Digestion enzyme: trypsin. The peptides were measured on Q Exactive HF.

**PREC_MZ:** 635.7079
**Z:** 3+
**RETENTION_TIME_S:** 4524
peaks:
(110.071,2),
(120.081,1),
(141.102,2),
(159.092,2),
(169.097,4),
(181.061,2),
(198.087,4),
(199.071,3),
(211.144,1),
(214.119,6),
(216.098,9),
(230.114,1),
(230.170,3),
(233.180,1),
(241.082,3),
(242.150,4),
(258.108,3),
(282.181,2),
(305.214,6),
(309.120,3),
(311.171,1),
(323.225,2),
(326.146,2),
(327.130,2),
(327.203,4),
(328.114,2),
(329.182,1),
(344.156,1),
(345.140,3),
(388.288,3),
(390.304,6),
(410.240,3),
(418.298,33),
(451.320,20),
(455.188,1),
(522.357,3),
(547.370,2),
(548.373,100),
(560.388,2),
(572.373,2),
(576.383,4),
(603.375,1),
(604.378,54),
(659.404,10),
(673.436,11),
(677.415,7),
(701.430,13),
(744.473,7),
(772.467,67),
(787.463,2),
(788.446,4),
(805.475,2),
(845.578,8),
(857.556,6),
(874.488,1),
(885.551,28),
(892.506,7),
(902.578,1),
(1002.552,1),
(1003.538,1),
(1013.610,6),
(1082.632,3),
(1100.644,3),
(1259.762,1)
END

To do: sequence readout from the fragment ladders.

Precursor m/z 635.7079, charge 3+, neutral mass 1904.102 Da.

From a start of water plus a proton (19.018), the y ions read from the C-terminal end:
y1 451.320: +432.302 = K(+304.21)
y2 548.373: +97.053 = P
y3 677.415: +129.042 = E
y4 805.475: +128.060 = Q
y5 892.506: +87.031 = S
The last y ion falls 1012.60 short of MH+, which corresponds to a gap (residues unknown)

b ions in order from the N-terminus, measured from a proton (1.007):
b1 418.298: +417.291 = L/I with the terminal +304.21
b2 604.378: +186.080 = W
b3 701.430: +97.052 = P
b4 772.467: +71.037 = A
b5 885.551: +113.084 = L/I
b6 1013.610: +128.059 = Q
b7 1100.644: +87.034 = S

matched_peptide = [TMTpro]-IWPALQSQEPK[TMTpro]; calculated_mass = 1904.102 Da. Caveat: nothing in these steps tells L from I.

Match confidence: 99%
Fragment matches: int(PA-28) at 141.102 | W immonium at 159.092 | int(PA) at 169.097 | int(QS-18) at 198.087 | int(QS) at 216.098 | int(QE-28) at 230.114 | int(LQ) at 242.150 | int(QE) at 258.108 | int(PAL) at 282.181 | whole tag at 305.214 | int(LQS-18) at 311.171 | int(QSQ-18) at 326.146 | int(SQE-18) at 327.130 | int(LQS) at 329.182 | int(QSQ) at 344.156 | int(SQE) at 345.140 | a1 at 390.304 | int(PALQ) at 410.240 | b1 at 418.298 | y1 at 451.320 | y2 at 548.373 | a2 at 576.383 | b2 at 604.378 | y3-18 at 659.404 | a3 at 673.436 | y3 at 677.415 | b3 at 701.430 | a4 at 744.473 | b4 at 772.467 | y4-18 at 787.463 | y4-17 at 788.446 | y4 at 805.475 | a5 at 857.556 | y5-18 at 874.488 | b5 at 885.551 | y5 at 892.506 | y6-18 at 1002.552 | y6-17 at 1003.538 | b6 at 1013.610 | b7-18 at 1082.632 | b7 at 1100.644